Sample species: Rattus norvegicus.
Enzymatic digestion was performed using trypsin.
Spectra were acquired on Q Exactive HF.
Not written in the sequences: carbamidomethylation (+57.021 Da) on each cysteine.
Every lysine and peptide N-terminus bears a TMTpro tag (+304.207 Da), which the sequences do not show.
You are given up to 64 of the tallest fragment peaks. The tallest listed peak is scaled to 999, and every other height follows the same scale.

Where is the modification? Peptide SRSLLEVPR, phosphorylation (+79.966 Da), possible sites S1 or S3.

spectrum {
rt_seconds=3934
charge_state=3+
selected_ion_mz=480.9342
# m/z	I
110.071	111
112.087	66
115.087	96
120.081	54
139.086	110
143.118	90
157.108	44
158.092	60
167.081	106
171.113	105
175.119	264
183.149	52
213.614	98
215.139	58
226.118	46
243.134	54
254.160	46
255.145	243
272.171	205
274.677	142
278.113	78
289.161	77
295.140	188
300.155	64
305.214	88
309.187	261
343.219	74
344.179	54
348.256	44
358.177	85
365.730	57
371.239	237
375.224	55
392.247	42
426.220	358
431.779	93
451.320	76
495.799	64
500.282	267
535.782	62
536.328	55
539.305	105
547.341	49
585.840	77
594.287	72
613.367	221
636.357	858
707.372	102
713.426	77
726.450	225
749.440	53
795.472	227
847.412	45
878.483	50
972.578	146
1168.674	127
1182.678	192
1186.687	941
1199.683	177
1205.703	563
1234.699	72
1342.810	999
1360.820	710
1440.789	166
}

site: S3 | peptide: SRS(+79.97)LLEVPR. Placement on S3 fits b2++ at 274.677 and b1+ at 392.247; placement on S1 does not.

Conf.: very strong, 99%
Explained peaks:
mz,ion
112.09,imm R-NH3
157.11,y1-H2O+
158.09,y1-NH3+
175.12,y1+
254.16,y2-H2O+
255.15,y2-NH3+
272.17,y2+
274.68,b2++
305.21,whole tag
309.19,b3-H3PO4++
358.18,b3++
365.73,b4-H3PO4++
371.24,y3+
392.25,b1+
500.28,y4+
535.78,b6++
536.33,b7-H3PO4++
613.37,y5+
726.45,y6+
795.47,y7-H3PO4+
972.58,b6-H3PO4+
1440.79,parent+